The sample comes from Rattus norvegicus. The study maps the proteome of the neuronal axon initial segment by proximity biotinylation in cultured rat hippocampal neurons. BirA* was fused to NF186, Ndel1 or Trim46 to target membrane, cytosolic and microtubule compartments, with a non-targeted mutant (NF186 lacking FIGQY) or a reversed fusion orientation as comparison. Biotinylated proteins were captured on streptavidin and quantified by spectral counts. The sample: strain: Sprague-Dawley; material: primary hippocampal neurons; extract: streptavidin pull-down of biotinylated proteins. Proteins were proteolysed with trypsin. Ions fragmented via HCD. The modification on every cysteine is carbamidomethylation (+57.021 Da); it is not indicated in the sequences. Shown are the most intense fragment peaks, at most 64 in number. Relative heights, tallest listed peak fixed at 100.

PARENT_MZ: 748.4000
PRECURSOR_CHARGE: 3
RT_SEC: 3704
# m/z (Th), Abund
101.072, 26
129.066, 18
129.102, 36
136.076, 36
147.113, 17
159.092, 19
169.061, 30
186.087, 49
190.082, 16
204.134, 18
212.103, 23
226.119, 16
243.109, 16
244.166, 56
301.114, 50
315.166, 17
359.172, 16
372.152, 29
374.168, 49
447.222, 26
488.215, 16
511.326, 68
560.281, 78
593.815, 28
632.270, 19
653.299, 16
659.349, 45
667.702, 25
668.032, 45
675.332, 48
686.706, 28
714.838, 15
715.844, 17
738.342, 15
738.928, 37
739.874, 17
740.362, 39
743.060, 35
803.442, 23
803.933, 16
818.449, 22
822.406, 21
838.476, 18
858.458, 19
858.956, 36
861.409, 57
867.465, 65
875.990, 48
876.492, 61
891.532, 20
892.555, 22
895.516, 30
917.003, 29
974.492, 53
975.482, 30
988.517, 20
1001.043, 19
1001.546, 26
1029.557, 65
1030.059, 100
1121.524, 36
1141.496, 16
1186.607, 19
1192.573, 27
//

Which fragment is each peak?
y1 (147.113); y2 (244.166); y5 (511.326); y8 (838.476); y9 (895.516); y14(2+) (738.928); y15(2+) (803.442); y16(2+) (867.465); y17(2+) (917.003); y19(2+) (1001.043); y19(3+) (667.702); y20(2+) (1029.557); y20(3+) (686.706); b2 (186.087); b3 (243.109); y1-H2O (129.102); y16-H2O(2+) (858.458); y16-NH3(2+) (858.956); b2-NH3 (169.061); internal GPA (226.119); internal DQG (301.114); Imm-Q (101.072); y19(3+) 13C (668.032); y19(2+) 13C (1001.546); y20(2+) 13C (1030.059)

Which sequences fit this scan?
{"GQGPAVQEPLKDQGPMVPGLPK": 0.99}